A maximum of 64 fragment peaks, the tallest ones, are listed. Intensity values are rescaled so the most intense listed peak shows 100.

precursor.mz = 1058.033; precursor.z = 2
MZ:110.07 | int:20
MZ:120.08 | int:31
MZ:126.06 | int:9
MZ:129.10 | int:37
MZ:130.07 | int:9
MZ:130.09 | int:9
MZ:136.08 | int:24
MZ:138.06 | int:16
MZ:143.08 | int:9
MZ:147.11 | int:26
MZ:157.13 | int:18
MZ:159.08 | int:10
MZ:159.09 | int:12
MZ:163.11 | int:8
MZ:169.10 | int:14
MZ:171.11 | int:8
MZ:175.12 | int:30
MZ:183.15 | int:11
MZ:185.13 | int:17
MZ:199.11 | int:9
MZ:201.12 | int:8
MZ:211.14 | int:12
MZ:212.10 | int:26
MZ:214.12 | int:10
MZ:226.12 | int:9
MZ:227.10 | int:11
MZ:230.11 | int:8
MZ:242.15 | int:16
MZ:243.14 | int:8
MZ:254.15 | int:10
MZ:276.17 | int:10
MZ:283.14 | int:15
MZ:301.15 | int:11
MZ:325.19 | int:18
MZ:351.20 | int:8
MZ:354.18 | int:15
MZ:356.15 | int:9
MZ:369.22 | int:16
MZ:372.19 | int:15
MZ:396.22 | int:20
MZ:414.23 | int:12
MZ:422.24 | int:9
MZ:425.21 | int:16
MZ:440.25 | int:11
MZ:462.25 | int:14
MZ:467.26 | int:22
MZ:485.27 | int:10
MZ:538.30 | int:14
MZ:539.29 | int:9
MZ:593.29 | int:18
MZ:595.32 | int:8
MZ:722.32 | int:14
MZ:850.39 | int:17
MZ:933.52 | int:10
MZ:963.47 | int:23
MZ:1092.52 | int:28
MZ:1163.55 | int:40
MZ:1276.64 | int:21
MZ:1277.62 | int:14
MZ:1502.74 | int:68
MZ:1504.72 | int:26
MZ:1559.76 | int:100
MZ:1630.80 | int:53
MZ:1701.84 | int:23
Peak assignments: 1559.76 = y13+, 1502.74 = y12+, 1630.80 = y14+, 1163.55 = y9+, 175.12 = y1+, 1092.52 = y8+, 212.10 = int(GTA-H2O), 963.47 = y7+, 1701.84 = y15+, 467.26 = b6-H2O+, 1276.64 = y10+, 396.22 = b5-H2O+, 157.13 = a2+, 325.19 = b4-H2O+, 593.29 = y4+, 185.13 = b2+, 850.39 = y6+, 242.15 = b3+, 538.30 = b7-H2O+, 462.25 = y3+, 722.32 = y5+, 159.09 = immonium W, 414.23 = b5+, 301.15 = int(GTAA), 227.10 = int(PE), 159.08 = int(GT), 214.12 = int(AAA), 485.27 = b6+, 276.17 = y2+, 143.08 = int(AA), 199.11 = int(PE-CO), 226.12 = int(AGP), 595.32 = b8-H2O+, 171.11 = int(LG), 243.14 = int(EL), 230.11 = int(GTA)
Leading candidate: ALGTAAAGPELAELQEMWTR [confident]
Elemental formula: C92H147N25O30S
Theoretical neutral mass: 2114.0466 Da
Taxon: Oryctolagus cuniculus
Observed mass: 2114.051 Da
Order not shown by the fragments: A1-L2, T4-A5, P9-E10

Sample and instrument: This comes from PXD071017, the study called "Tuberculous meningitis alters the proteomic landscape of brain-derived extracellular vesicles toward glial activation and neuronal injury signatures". Sample organism: Oryctolagus cuniculus. Sample details: material: brain-derived extracellular vesicles. The protein sample was treated with trypsin for digestion. Instrument = Orbitrap Exploris 240.